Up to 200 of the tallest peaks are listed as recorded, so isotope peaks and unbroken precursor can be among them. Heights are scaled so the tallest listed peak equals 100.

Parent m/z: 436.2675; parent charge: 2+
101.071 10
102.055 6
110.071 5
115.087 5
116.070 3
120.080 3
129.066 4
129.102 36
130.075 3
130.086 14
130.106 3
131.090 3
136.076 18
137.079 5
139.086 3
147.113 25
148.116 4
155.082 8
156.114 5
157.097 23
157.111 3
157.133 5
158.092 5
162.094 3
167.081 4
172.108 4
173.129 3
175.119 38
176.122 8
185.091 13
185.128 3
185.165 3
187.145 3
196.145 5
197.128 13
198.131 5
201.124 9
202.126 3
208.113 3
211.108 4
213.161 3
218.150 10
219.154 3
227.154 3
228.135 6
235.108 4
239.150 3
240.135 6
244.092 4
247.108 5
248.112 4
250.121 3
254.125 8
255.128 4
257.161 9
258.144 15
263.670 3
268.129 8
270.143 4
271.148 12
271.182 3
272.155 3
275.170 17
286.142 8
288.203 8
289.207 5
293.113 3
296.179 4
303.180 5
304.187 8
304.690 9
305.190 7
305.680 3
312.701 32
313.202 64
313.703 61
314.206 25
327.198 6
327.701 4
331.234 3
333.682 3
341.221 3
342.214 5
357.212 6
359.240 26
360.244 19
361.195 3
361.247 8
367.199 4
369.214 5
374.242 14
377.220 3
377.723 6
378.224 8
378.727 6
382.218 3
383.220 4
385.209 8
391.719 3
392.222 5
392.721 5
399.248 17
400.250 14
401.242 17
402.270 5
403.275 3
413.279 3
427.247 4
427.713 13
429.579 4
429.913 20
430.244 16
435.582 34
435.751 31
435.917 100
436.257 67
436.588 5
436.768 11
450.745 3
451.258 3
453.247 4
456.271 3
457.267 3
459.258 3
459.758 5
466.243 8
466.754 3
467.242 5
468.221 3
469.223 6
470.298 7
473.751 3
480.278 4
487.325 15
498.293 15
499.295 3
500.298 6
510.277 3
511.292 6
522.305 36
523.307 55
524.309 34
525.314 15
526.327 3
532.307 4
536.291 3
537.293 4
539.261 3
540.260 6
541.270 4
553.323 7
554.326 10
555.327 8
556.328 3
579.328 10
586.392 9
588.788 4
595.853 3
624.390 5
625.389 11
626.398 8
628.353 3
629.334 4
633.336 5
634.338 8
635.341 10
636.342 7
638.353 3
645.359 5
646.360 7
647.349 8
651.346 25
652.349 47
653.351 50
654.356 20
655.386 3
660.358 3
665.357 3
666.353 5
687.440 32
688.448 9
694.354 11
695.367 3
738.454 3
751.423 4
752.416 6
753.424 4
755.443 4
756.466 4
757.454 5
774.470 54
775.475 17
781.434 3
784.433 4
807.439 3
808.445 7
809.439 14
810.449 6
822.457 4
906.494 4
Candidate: PSTVLVQK (very high, 99%)
Chemical formula: C39H70N10O12; Calculated mass: 870.5175 Da; Precursor error: +3.4 ppm; Share of listed intensity explained: 22%; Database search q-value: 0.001; Protein: Efflux transporter, RND family, MFP subunit (Amuc_2029, B2UP68); Position in protein: 41-48; Precursor neutral mass: 870.520 Da; Residues whose order the peaks leave open: none
Labelled peaks: 101.071 (immonium Q), 129.102 (y1-H2O), 130.086 (y1-NH3), 130.106 (y1-H2O isotope), 131.090 (y1-NH3 isotope), 147.113 (y1), 148.116 (y1 isotope), 157.097 (a2), 167.081 (b2-H2O), 185.091 (b2), 257.161 (y2-H2O), 258.144 (a3), 268.129 (b3-H2O), 275.170 (y2), 286.142 (b3), 314.206 (internal TVL), 341.221 (internal LVQ), 357.212 (y3-NH3), 367.199 (b4-H2O), 374.242 (y3), 385.209 (b4), 401.242 (internal STVL), 413.279 (internal TVLV), 470.298 (y4-NH3), 480.278 (b5-H2O), 487.325 (y4), 498.293 (b5), 499.295 (b5 isotope), 586.392 (y5), 687.440 (y6), 688.448 (y6 isotope), 756.466 (y7-H2O), 757.454 (y7-NH3), 774.470 (y7), 775.475 (y7 isotope)

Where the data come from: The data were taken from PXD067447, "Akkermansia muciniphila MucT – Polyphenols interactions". Sample species: Akkermansia muciniphila ATCC BAA-835. Conditions of this sample: strain: MucT (ATCC BAA-835); material: cells; medium: basal medium; treatment: vehicle control; time: 21 h. Cleavage enzyme: trypsin. MS/MS on Orbitrap Exploris 480, fragmentation by HCD.